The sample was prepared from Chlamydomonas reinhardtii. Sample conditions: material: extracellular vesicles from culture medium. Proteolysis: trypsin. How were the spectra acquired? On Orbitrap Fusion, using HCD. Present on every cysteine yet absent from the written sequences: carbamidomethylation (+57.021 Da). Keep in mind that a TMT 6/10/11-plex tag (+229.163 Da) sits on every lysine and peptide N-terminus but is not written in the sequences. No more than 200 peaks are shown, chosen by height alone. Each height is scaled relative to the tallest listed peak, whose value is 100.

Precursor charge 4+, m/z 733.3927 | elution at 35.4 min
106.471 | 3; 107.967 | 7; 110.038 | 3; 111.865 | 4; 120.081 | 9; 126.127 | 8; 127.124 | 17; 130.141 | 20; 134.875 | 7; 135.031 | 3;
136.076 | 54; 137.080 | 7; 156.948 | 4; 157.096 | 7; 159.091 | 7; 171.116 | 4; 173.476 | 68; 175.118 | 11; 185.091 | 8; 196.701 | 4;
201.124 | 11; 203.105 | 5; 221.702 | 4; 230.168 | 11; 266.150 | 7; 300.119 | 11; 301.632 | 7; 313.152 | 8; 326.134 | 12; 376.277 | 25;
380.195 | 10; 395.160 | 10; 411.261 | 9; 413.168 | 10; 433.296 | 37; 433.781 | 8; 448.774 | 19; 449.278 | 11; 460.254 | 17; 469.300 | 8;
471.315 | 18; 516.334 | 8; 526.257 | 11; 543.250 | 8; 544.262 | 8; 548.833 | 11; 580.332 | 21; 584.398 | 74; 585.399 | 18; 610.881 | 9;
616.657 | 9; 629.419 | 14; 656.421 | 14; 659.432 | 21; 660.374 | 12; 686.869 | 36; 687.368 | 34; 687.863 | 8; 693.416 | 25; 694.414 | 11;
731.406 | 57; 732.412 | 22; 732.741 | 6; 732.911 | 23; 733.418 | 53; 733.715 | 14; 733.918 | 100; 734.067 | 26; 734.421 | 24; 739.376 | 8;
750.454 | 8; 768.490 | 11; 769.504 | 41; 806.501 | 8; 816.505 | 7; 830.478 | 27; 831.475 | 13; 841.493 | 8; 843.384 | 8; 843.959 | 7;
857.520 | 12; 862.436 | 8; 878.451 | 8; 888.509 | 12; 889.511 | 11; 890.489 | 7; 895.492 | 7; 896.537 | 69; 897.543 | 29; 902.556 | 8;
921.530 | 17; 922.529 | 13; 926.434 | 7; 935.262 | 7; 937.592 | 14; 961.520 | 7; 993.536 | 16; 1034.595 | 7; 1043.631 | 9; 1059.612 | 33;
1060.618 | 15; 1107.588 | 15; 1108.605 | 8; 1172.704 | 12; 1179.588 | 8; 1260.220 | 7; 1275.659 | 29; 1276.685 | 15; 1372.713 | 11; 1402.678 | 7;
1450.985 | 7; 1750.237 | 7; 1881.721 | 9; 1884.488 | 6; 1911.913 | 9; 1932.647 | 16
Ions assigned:
mz,ion
175.118,y1
460.254,y4
660.374,y6
731.406,y7
830.478,y8
993.536,y9
1107.588,y10
1275.659,y12
1372.713,y13
686.869,y13++
471.315,b3
584.398,b4
768.490,b6
896.537,b8
1059.612,b9
1172.704,b10
266.150,int PPA
300.119,int SPD
313.152,int PSAG
380.195,int PPAN
136.076,imm. Y
126.127,tag reporter
127.124,tag reporter
130.141,tag reporter
137.080,imm. Y isotope
585.399,b4 isotope
687.368,y13++ isotope
732.412,y7 isotope
831.475,y8 isotope
897.543,b8 isotope
1060.618,b9 isotope
Putative IDs: {"AAVLPSAGYISPDSPPANYVASLVADR": "99%"}
Modifications: only the fixed ones; Monoisotopic mass: 2929.5388 Da; Error: +1.0 ppm; Intensity explained: 40%; From protein: Alpha-2-macroglobulin domain-containing protein (CHLRE_16g677765v5, A0A2K3CVV8); Protein positions: 655-681; Protein's organism: Chlamydomonas reinhardtii